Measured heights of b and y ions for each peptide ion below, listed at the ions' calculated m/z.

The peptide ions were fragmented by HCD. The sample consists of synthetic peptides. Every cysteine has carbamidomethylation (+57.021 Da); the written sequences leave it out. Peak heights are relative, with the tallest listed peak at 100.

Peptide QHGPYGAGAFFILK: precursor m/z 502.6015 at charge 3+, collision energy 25
#1 mz = 147.113, intensity = 12, annotation = y1+
#2 mz = 260.197, intensity = 15, annotation = y2+
#3 mz = 260.678, intensity = 1, annotation = y4++
#4 mz = 266.125, intensity = 4, annotation = b2+
#5 mz = 292.135, intensity = 2, annotation = b5++
#6 mz = 320.646, intensity = 8, annotation = b6++
#7 mz = 323.146, intensity = 4, annotation = b3+
#8 mz = 334.213, intensity = 20, annotation = y5++
#9 mz = 356.164, intensity = 18, annotation = b7++
#10 mz = 369.731, intensity = 7, annotation = y6++
#11 mz = 373.281, intensity = 13, annotation = y3+
#12 mz = 384.675, intensity = 16, annotation = b8++
#13 mz = 398.242, intensity = 8, annotation = y7++
#14 mz = 420.199, intensity = 9, annotation = b4+
#15 mz = 433.760, intensity = 8, annotation = y8++
#16 mz = 462.271, intensity = 2, annotation = y9++
#17 mz = 493.728, intensity = 4, annotation = b10++
#18 mz = 520.349, intensity = 39, annotation = y4+
#19 mz = 567.262, intensity = 3, annotation = b11++
#20 mz = 583.262, intensity = 12, annotation = b5+
#21 mz = 623.804, intensity = 1, annotation = b12++
#22 mz = 640.284, intensity = 47, annotation = b6+
#23 mz = 667.418, intensity = 79, annotation = y5+
#24 mz = 711.321, intensity = 24, annotation = b7+
#25 mz = 738.455, intensity = 27, annotation = y6+
#26 mz = 768.342, intensity = 20, annotation = b8+
#27 mz = 795.476, intensity = 100, annotation = y7+
#28 mz = 839.379, intensity = 10, annotation = b9+
#29 mz = 866.513, intensity = 10, annotation = y8+
#30 mz = 923.535, intensity = 13, annotation = y9+
#31 mz = 986.448, intensity = 2, annotation = b10+
#32 mz = 1133.516, intensity = 1, annotation = b11+

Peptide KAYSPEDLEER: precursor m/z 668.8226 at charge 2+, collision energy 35
#1 mz = 175.119, intensity = 26, annotation = y1+
#2 mz = 200.139, intensity = 15, annotation = b2+
#3 mz = 304.162, intensity = 32, annotation = y2+
#4 mz = 363.203, intensity = 11, annotation = b3+
#5 mz = 433.204, intensity = 7, annotation = y3+
#6 mz = 444.209, intensity = 17, annotation = y7++
#7 mz = 450.235, intensity = 14, annotation = b4+
#8 mz = 487.725, intensity = 2, annotation = y8++
#9 mz = 546.288, intensity = 46, annotation = y4+
#10 mz = 547.287, intensity = 7, annotation = b5+
#11 mz = 661.315, intensity = 18, annotation = y5+
#12 mz = 790.358, intensity = 10, annotation = y6+
#13 mz = 791.357, intensity = 7, annotation = b7+
#14 mz = 887.411, intensity = 100, annotation = y7+
#15 mz = 974.443, intensity = 58, annotation = y8+
#16 mz = 1033.484, intensity = 2, annotation = b9+
#17 mz = 1137.506, intensity = 67, annotation = y9+
#18 mz = 1208.543, intensity = 50, annotation = y10+

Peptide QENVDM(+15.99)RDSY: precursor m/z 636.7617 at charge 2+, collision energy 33
#1 mz = 182.081, intensity = 25, annotation = y1+
#2 mz = 258.108, intensity = 21, annotation = b2+
#3 mz = 269.113, intensity = 9, annotation = y2+
#4 mz = 372.151, intensity = 9, annotation = b3+
#5 mz = 540.241, intensity = 18, annotation = y4+
#6 mz = 546.225, intensity = 7, annotation = b9++
#7 mz = 687.277, intensity = 62, annotation = y5+
#8 mz = 802.304, intensity = 100, annotation = y6+
#9 mz = 901.372, intensity = 23, annotation = y7+
#10 mz = 1015.415, intensity = 36, annotation = y8+
#11 mz = 1144.458, intensity = 8, annotation = y9+

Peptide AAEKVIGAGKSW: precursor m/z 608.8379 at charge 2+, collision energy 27
#1 mz = 143.081, intensity = 19, annotation = b2+
#2 mz = 205.097, intensity = 19, annotation = y1+
#3 mz = 272.124, intensity = 15, annotation = b3+
#4 mz = 292.129, intensity = 62, annotation = y2+
#5 mz = 400.219, intensity = 27, annotation = b4+
#6 mz = 420.224, intensity = 12, annotation = y3+
#7 mz = 463.277, intensity = 12, annotation = b10++
#8 mz = 473.279, intensity = 23, annotation = y9++
#9 mz = 477.246, intensity = 19, annotation = y4+
#10 mz = 499.287, intensity = 88, annotation = b5+
#11 mz = 506.793, intensity = 65, annotation = b11++
#12 mz = 537.801, intensity = 23, annotation = y10++
#13 mz = 548.283, intensity = 15, annotation = y5+
#14 mz = 573.319, intensity = 12, annotation = y11++
#15 mz = 605.304, intensity = 96, annotation = y6+
#16 mz = 612.372, intensity = 69, annotation = b6+
#17 mz = 669.393, intensity = 15, annotation = b7+
#18 mz = 718.388, intensity = 100, annotation = y7+
#19 mz = 740.430, intensity = 31, annotation = b8+
#20 mz = 797.452, intensity = 23, annotation = b9+
#21 mz = 817.457, intensity = 58, annotation = y8+
#22 mz = 925.547, intensity = 46, annotation = b10+
#23 mz = 945.552, intensity = 19, annotation = y9+
#24 mz = 1012.579, intensity = 8, annotation = b11+
#25 mz = 1074.594, intensity = 8, annotation = y10+

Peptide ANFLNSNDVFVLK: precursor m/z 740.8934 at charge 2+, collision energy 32
#1 mz = 147.113, intensity = 16, annotation = y1+
#2 mz = 186.087, intensity = 100, annotation = b2+
#3 mz = 260.197, intensity = 27, annotation = y2+
#4 mz = 333.156, intensity = 62, annotation = b3+
#5 mz = 359.265, intensity = 13, annotation = y3+
#6 mz = 446.240, intensity = 3, annotation = b4+
#7 mz = 506.334, intensity = 27, annotation = y4+
#8 mz = 560.283, intensity = 2, annotation = b5+
#9 mz = 605.402, intensity = 15, annotation = y5+
#10 mz = 720.429, intensity = 8, annotation = y6+
#11 mz = 834.472, intensity = 13, annotation = y7+
#12 mz = 876.385, intensity = 1, annotation = b8+
#13 mz = 921.504, intensity = 32, annotation = y8+
#14 mz = 975.453, intensity = 2, annotation = b9+
#15 mz = 1035.547, intensity = 70, annotation = y9+
#16 mz = 1122.521, intensity = 1, annotation = b10+
#17 mz = 1148.631, intensity = 28, annotation = y10+
#18 mz = 1295.699, intensity = 7, annotation = y11+

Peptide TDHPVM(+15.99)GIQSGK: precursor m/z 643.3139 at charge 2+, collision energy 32
#1 mz = 147.113, intensity = 9, annotation = y1+
#2 mz = 204.134, intensity = 17, annotation = y2+
#3 mz = 291.166, intensity = 28, annotation = y3+
#4 mz = 354.141, intensity = 100, annotation = b3+
#5 mz = 419.225, intensity = 14, annotation = y4+
#6 mz = 451.194, intensity = 4, annotation = b4+
#7 mz = 466.747, intensity = 25, annotation = y9++
#8 mz = 532.309, intensity = 2, annotation = y5+
#9 mz = 535.277, intensity = 50, annotation = y10++
#10 mz = 550.262, intensity = 8, annotation = b5+
#11 mz = 589.330, intensity = 14, annotation = y6+
#12 mz = 592.790, intensity = 4, annotation = y11++
#13 mz = 697.297, intensity = 5, annotation = b6+
#14 mz = 736.366, intensity = 14, annotation = y7+
#15 mz = 754.319, intensity = 7, annotation = b7+
#16 mz = 835.434, intensity = 10, annotation = y8+
#17 mz = 867.403, intensity = 11, annotation = b8+
#18 mz = 932.487, intensity = 96, annotation = y9+
#19 mz = 995.461, intensity = 7, annotation = b9+
#20 mz = 1069.546, intensity = 1, annotation = y10+
#21 mz = 1082.494, intensity = 2, annotation = b10+
#22 mz = 1139.515, intensity = 2, annotation = b11+

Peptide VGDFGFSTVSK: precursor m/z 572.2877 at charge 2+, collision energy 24
#1 mz = 147.113, intensity = 5, annotation = y1+
#2 mz = 157.097, intensity = 31, annotation = b2+
#3 mz = 234.145, intensity = 19, annotation = y2+
#4 mz = 272.124, intensity = 60, annotation = b3+
#5 mz = 333.213, intensity = 5, annotation = y3+
#6 mz = 419.193, intensity = 15, annotation = b4+
#7 mz = 434.261, intensity = 7, annotation = y4+
#8 mz = 436.729, intensity = 7, annotation = y8++
#9 mz = 476.214, intensity = 9, annotation = b5+
#10 mz = 494.243, intensity = 7, annotation = y9++
#11 mz = 521.293, intensity = 28, annotation = y5+
#12 mz = 522.753, intensity = 4, annotation = y10++
#13 mz = 623.282, intensity = 7, annotation = b6+
#14 mz = 668.361, intensity = 26, annotation = y6+
#15 mz = 710.314, intensity = 1, annotation = b7+
#16 mz = 725.383, intensity = 100, annotation = y7+
#17 mz = 811.362, intensity = 2, annotation = b8+
#18 mz = 872.451, intensity = 42, annotation = y8+
#19 mz = 910.430, intensity = 2, annotation = b9+
#20 mz = 987.478, intensity = 39, annotation = y9+
#21 mz = 1044.500, intensity = 67, annotation = y10+

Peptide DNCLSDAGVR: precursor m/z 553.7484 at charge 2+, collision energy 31
#1 mz = 175.119, intensity = 10, annotation = y1+
#2 mz = 230.077, intensity = 19, annotation = b2+
#3 mz = 274.187, intensity = 1, annotation = y2+
#4 mz = 331.209, intensity = 9, annotation = y3+
#5 mz = 390.108, intensity = 22, annotation = b3+
#6 mz = 402.246, intensity = 37, annotation = y4+
#7 mz = 439.213, intensity = 6, annotation = y8++
#8 mz = 517.273, intensity = 20, annotation = y5+
#9 mz = 604.305, intensity = 100, annotation = y6+
#10 mz = 717.389, intensity = 49, annotation = y7+
#11 mz = 877.420, intensity = 31, annotation = y8+

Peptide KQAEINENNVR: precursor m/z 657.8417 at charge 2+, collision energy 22
#1 mz = 175.119, intensity = 15, annotation = y1+
#2 mz = 257.161, intensity = 17, annotation = b2+
#3 mz = 328.198, intensity = 9, annotation = b3+
#4 mz = 429.725, intensity = 4, annotation = y7++
#5 mz = 457.241, intensity = 17, annotation = b4+
#6 mz = 502.273, intensity = 13, annotation = y4+
#7 mz = 570.325, intensity = 20, annotation = b5+
#8 mz = 593.794, intensity = 100, annotation = y10++
#9 mz = 631.316, intensity = 11, annotation = y5+
#10 mz = 684.367, intensity = 7, annotation = b6+
#11 mz = 745.359, intensity = 39, annotation = y6+
#12 mz = 813.410, intensity = 9, annotation = b7+
#13 mz = 858.443, intensity = 30, annotation = y7+
#14 mz = 987.485, intensity = 22, annotation = y8+
#15 mz = 1058.522, intensity = 85, annotation = y9+
#16 mz = 1140.564, intensity = 7, annotation = b10+
#17 mz = 1186.581, intensity = 52, annotation = y10+

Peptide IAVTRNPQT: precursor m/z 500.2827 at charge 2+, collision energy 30
#1 mz = 120.066, intensity = 14, annotation = y1+
#2 mz = 185.128, intensity = 97, annotation = b2+
#3 mz = 248.124, intensity = 3, annotation = y2+
#4 mz = 284.197, intensity = 10, annotation = b3+
#5 mz = 328.198, intensity = 5, annotation = b6++
#6 mz = 345.177, intensity = 17, annotation = y3+
#7 mz = 376.724, intensity = 3, annotation = b7++
#8 mz = 385.245, intensity = 20, annotation = b4+
#9 mz = 408.222, intensity = 7, annotation = y7++
#10 mz = 440.754, intensity = 6, annotation = b8++
#11 mz = 459.220, intensity = 4, annotation = y4+
#12 mz = 541.346, intensity = 8, annotation = b5+
#13 mz = 615.321, intensity = 11, annotation = y5+
#14 mz = 655.389, intensity = 32, annotation = b6+
#15 mz = 716.369, intensity = 65, annotation = y6+
#16 mz = 815.437, intensity = 100, annotation = y7+
#17 mz = 880.500, intensity = 7, annotation = b8+
#18 mz = 886.474, intensity = 52, annotation = y8+